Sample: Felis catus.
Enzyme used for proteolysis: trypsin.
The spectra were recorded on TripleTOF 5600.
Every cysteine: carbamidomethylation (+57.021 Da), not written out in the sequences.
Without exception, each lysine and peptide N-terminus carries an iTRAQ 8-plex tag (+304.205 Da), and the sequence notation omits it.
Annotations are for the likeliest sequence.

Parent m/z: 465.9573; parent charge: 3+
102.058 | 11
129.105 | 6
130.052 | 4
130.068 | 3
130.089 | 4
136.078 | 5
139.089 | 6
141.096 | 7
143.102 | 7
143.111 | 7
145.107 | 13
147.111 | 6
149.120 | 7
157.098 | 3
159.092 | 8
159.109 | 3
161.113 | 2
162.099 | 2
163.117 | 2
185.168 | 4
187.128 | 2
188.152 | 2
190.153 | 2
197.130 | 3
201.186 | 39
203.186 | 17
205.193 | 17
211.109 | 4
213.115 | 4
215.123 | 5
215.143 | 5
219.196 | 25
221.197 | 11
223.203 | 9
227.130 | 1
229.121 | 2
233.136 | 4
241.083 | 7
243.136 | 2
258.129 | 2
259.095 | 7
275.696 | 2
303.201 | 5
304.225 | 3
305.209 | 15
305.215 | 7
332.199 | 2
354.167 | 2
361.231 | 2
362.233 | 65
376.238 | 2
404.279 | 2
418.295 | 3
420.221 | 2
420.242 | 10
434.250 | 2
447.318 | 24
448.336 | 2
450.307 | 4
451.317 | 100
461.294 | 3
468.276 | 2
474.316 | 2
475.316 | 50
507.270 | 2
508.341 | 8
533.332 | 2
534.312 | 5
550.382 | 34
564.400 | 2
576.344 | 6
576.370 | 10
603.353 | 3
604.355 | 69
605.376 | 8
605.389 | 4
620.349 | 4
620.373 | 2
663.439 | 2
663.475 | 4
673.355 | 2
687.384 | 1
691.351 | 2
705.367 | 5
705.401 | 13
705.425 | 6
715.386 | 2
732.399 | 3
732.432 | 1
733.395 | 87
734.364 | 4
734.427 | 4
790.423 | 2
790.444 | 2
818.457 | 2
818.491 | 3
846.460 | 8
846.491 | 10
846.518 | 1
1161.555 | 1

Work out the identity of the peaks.
451.317 y1; 550.382 y2; 275.696 y2++; 663.475 y3; 362.233 b1; 475.316 b2; 604.355 b3; 733.395 b4; 846.491 b5; 715.386 b4-H2O; 447.318 a2; 576.370 a3; 705.401 a4; 818.491 a5; 305.209 tag ion

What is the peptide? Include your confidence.
GLEELVK
Certainty: high, 90%
Alternative assignments: none

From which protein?
Calponin-homology (CH) domain-containing protein (FLNB, A0ABI7YC43), residues 496 to 502.